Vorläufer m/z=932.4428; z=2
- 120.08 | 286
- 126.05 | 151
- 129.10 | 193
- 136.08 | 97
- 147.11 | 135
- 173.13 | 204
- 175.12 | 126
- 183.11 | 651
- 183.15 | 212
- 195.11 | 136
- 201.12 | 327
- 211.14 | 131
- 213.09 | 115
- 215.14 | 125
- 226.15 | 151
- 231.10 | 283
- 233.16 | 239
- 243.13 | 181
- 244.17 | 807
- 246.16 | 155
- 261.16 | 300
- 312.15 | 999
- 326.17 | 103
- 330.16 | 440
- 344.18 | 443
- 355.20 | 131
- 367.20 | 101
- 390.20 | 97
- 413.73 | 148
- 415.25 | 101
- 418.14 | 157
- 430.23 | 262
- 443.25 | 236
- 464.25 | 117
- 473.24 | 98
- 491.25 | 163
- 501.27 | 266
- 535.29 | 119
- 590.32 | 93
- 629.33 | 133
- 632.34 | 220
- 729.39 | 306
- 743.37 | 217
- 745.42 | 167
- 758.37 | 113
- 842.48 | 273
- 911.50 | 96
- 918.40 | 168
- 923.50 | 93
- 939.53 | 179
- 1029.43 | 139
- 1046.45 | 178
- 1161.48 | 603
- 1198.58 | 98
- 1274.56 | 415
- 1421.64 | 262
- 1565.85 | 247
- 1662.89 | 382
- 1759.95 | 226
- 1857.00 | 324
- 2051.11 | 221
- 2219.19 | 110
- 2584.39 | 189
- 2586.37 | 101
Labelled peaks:
147.11: y1 +K
244.17: y2 +P
430.23: y4 +GE
501.27: y5 +A
629.33: y6 +Q
758.37: y7 +E
918.40: y8 +C(+57.02)
1046.45: y9 +Q
1161.48: y10 +D
1274.56: y11 +I
1421.64: y12 +F
201.12: b2 +VT
330.16: b3 +E
443.25: b4 +L
590.32: b5 +F
129.10: y1-H2O
226.15: y2-H2O
355.20: y3-H2O
1029.43: y9-NH3
183.11: b2-H2O
312.15: b3-H2O
173.13: a2
415.25: a4
213.09: int(TE-H2O)
215.14: int(EL-CO)
231.10: int(TE)
233.16: int(LF-CO)
243.13: int(EL)
261.16: int(LF)
326.17: int(TEL-H2O)
344.18: int(TEL)
390.20: int(ELF)
418.14: int(QC(+57.02)E)
491.25: int(TELF)
120.08: imm F
Proposed peptide: VTELFIDQC(+57.02)EQAGEPK, probability 99%
Molecular formula: C80H126N20O29S
Theoretical neutral mass: 1862.8720 Da
Share of listed intensity explained: 65%
Bond coverage: 13 of 15
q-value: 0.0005
Measured neutral mass: 1862.871 Da
Order not fixed by the main ion series: V1-T2, G13-E14

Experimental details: Organisms in this study: Spodoptera frugiperda and Trichoplusia ni. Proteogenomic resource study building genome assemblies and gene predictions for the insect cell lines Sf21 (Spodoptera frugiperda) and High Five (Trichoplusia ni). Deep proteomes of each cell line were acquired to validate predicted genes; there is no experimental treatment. Recorded for this sample: strain: Sf21; material: cells; extract: tryptic peptides, high pH reversed-phase prefractionated; method: MaxQuant Andromeda peak list, HCD FTMS. Digested with trypsin. Fragment m/z values are singly charged equivalents where a charge could be assigned, and as recorded otherwise.